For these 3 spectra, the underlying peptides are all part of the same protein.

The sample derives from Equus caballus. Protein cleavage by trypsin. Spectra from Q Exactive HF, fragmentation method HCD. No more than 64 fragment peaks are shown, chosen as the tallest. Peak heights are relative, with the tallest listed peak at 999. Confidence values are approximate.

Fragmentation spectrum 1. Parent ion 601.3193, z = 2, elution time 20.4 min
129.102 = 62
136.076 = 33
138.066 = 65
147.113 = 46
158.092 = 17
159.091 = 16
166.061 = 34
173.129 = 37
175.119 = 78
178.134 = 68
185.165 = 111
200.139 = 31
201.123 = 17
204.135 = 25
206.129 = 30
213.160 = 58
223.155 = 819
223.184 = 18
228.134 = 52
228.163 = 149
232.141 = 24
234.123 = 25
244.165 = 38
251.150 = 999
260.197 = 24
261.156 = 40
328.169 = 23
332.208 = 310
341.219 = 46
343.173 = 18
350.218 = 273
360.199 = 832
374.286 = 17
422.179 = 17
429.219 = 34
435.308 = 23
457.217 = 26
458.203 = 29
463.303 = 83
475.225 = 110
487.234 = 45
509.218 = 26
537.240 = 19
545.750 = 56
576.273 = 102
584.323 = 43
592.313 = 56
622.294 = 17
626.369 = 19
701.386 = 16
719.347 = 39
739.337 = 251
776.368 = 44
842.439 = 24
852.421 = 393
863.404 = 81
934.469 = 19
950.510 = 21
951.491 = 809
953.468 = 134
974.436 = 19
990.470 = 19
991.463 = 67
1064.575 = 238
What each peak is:
175.119  y1 +R
232.141  y2 +G
360.199  y3 +Q
475.225  y4 +N(+0.98)
576.273  y5 +T
739.337  y6 +Y
852.421  y7 +I
951.491  y8 +V
1064.575  y9 +L
251.150  b2 +HL
350.218  b3 +V
463.303  b4 +I
626.369  b5 +Y
842.439  b7 +TN(+0.98)
158.092  y1-NH3
343.173  y3-NH3
457.217  y4-H2O
458.203  y4-NH3
934.469  y8-NH3
332.208  b3-H2O
953.468  b8-NH3
223.155  a2
435.308  a4
592.313  precursor-H2O^2+
185.165  LV-CO internal
213.160  LV internal
136.076  imm Y
Best candidate: HLVIYTN(+0.98)QGR - 99%

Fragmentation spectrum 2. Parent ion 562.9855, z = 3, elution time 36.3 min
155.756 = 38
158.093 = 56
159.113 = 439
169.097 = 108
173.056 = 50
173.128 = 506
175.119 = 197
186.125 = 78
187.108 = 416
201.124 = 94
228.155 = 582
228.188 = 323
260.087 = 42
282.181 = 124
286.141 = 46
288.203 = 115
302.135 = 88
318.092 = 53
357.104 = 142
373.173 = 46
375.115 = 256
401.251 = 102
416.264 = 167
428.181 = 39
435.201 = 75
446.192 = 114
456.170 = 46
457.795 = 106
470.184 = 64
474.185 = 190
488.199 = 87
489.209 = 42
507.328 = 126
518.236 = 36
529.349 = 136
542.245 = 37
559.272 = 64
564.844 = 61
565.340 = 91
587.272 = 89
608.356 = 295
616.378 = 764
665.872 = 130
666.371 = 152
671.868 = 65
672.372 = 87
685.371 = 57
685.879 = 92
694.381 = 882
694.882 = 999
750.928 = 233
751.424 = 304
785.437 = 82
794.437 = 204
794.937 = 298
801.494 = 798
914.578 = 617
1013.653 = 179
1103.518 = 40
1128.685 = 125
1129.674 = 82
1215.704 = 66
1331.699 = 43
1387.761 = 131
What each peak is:
175.119  y1 +R
288.203  y2 +L
416.264  y3 +Q
529.349  y4 +I
616.378  y5 +S
801.494  y6 +K(+57.02)
401.251  y6^2+
914.578  y7 +I
457.795  y7^2+
1013.653  y8 +V
507.328  y8^2+
1128.685  y9 +D
564.844  y9^2+
1215.704  y10 +S
608.356  y10^2+
665.872  y11^2+ +D
1387.761  y12 +G
694.381  y12^2+
750.928  y13^2+ +I
794.437  y14^2+ +S
187.108  b2 +VS
559.272  b6
158.093  y1-NH3
685.371  y12-H2O^2+
785.437  y14-H2O^2+
169.097  b2-H2O
282.181  b3-H2O
159.113  a2
173.056  GD internal
173.128  SI-CO internal
201.124  SI internal
260.087  GDS internal
286.141  IGD internal
302.135  SDV internal
318.092  DSD internal
373.173  SIGD internal
375.115  GDSD internal
666.371  y11^2+ isotope
694.882  y12^2+ isotope
751.424  y13^2+ isotope
794.937  y14^2+ isotope
Best candidate: VSIGDSDVIK(+57.02)SIQLR - 90%

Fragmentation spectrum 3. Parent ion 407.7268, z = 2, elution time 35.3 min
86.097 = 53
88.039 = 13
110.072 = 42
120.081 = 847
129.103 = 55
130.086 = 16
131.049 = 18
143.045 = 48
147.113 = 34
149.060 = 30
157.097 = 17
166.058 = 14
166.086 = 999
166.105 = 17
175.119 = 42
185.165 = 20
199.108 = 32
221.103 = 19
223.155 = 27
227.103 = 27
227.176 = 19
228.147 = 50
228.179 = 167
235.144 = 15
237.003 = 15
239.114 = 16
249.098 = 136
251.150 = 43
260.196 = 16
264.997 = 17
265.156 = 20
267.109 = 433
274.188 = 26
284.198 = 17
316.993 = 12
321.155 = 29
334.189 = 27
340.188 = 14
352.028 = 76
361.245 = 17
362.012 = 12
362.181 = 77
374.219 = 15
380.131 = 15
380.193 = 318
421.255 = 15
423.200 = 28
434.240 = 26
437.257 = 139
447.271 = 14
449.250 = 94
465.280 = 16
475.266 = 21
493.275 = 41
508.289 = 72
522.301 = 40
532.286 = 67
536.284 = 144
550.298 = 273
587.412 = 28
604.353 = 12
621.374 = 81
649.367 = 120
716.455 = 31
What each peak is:
166.086  y1 +F
265.156  y2 +V
267.109  b2 +EH
380.193  b3 +I
493.275  b4 +I
550.298  b5 +G
649.367  b6 +V
249.098  b2-H2O
362.181  b3-H2O
475.266  b4-H2O
532.286  b5-H2O
239.114  a2
465.280  a4
522.301  a5
621.374  a6
129.103  GV-CO internal
157.097  GV internal
223.155  HI-CO internal
227.176  II internal
251.150  HI internal
284.198  IIG internal
421.255  HIIG internal
86.097  imm L/I
110.072  imm H
120.081  imm F
Best candidate: EHIIGVF - 95%

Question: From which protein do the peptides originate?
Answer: Jacalin-type lectin domain-containing protein (A0A3Q2GVZ5).

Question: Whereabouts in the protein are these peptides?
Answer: VSIGDSDVIKSIQLR (43-57), EHIIGVF (82-88), HLVIYTNQGR (97-106).

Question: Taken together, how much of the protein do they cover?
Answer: The peptides cover 32 of the 189 residues, i.e. 17%.